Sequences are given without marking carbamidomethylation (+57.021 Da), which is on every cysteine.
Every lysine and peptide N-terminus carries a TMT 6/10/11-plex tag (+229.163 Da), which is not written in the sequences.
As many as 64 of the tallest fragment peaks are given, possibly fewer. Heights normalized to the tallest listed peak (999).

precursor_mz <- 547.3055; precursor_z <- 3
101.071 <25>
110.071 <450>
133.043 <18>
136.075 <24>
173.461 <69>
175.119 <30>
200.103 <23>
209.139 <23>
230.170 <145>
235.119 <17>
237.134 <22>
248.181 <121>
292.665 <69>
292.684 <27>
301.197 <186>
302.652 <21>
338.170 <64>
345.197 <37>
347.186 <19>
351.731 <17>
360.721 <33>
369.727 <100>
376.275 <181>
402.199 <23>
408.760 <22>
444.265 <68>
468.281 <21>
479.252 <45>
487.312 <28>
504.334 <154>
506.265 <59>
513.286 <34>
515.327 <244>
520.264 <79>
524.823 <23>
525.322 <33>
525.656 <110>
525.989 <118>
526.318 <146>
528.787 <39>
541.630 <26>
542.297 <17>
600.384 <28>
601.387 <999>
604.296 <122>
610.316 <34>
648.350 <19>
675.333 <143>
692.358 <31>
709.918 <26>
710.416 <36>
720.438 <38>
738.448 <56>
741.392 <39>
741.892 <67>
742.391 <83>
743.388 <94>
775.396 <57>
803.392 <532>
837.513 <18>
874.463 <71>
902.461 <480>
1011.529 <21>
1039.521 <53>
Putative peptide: DVCAQVHPQK - 99%
Modified residues: only the fixed ones; Elemental formula: C65[13C]8H120N18[15N]2O20S; Cleavages seen: 9 of 9; Protein: Prostate-specific antigen (KLK3, P07288); Observed mass: 1638.895 Da
Interpreted peaks: 101.071 = imm Q; 110.071 = imm H; 133.043 = imm C(cam); 200.103 = int AQ; 209.139 = int VH-CO; 230.170 = tag ion; 235.119 = int HP; 237.134 = int VH; 292.684 = y3-NH3++; 301.197 = y3++; 345.197 = b1; 369.727 = y4++; 376.275 = y1; 444.265 = b2; 487.312 = y2-NH3; 504.334 = y2; 520.264 = b7++; 541.630 = parent-NH3+++; 601.387 = y3; 604.296 = b3; 675.333 = b4; 720.438 = y4-H2O; 738.448 = y4; 775.396 = a5; 803.392 = b5; 837.513 = y5; 874.463 = a6; 902.461 = b6; 1011.529 = a7; 1039.521 = b7

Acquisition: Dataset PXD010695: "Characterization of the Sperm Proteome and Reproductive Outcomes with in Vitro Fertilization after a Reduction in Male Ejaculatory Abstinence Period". Origin (species): Homo sapiens. Enzyme used for proteolysis: trypsin. The instrument in this experiment was Orbitrap Fusion; ions were fragmented by HCD.